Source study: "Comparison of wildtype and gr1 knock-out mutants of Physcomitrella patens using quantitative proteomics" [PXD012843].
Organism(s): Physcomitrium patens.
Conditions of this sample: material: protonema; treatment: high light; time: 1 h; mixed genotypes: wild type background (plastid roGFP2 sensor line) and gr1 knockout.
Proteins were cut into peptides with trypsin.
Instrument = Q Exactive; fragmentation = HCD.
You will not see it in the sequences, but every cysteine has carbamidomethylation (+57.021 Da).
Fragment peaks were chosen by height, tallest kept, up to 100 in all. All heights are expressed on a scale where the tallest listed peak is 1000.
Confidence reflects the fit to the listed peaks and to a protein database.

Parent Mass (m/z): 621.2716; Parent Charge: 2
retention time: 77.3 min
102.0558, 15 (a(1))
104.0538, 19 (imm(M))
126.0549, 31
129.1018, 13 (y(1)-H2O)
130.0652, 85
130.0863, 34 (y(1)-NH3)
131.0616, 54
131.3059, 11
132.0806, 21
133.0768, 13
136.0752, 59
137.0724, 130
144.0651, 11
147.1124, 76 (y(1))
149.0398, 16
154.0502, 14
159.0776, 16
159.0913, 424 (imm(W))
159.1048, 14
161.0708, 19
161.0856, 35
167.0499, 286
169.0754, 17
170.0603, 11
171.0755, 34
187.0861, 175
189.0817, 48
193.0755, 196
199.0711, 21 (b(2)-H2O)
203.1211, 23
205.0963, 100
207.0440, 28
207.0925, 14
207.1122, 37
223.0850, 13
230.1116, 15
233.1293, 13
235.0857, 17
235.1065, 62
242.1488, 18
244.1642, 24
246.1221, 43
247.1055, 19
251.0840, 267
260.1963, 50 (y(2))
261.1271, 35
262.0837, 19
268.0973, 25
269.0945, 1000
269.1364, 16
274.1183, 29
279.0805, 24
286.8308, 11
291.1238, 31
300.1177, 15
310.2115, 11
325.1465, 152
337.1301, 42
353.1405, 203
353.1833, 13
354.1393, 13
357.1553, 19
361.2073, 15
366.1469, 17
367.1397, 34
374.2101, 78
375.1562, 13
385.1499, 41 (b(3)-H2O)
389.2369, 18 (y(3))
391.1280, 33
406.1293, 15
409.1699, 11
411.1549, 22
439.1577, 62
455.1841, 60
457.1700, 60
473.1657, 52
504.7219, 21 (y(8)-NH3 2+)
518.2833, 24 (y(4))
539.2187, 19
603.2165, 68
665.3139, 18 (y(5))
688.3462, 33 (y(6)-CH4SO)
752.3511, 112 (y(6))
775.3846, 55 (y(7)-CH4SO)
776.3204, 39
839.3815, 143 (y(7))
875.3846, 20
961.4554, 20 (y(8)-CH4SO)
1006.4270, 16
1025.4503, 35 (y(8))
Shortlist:
1. ESWSSM[+15.9949]EEIK	very strong, 99%
Modified residues: oxidation on M6; Chemical formula: C52H80N12O21S; Precursor error: +0.4 ppm; Intensity explained: 21%; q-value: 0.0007; From protein: Lipoxygenase (LOC112292633, A9U1H4); Position in protein: 348-357; Protein's organism: Physcomitrium patens; Precursor neutral mass: 1240.529 Da; Residues the ladder does not order: E1-S2